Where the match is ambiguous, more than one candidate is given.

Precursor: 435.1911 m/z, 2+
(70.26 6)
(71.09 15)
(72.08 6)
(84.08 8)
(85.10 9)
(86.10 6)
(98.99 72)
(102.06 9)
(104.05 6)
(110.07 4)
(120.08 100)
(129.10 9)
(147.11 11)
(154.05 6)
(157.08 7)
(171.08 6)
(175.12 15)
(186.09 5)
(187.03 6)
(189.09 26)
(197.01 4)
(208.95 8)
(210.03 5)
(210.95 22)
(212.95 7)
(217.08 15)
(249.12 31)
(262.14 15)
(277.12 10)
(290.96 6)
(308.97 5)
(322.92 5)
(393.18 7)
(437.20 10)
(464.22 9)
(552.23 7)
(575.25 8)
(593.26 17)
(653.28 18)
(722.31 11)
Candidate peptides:
1. FEEAMDK 99%
Modifications: none; Error: +4.6 ppm; Share of listed intensity explained: 45%; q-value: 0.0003; Precursor neutral mass: 868.368 Da; Stretches of unproven order: none
Fragment ions: 120.08 (immonium F) | 249.12 (a2) | 593.26 (y5) | 262.14 (y2) | 147.11 (y1) | 722.31 (y6) | 277.12 (b2) | 102.06 (immonium E) | 129.10 (y1-H2O) | 464.22 (y4) | 84.08 (immonium K-NH3) | 575.25 (y5-H2O) | 393.18 (y3) | 104.05 (immonium M)

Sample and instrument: The digesting enzyme was trypsin. Instrument for these spectra: Q Exactive.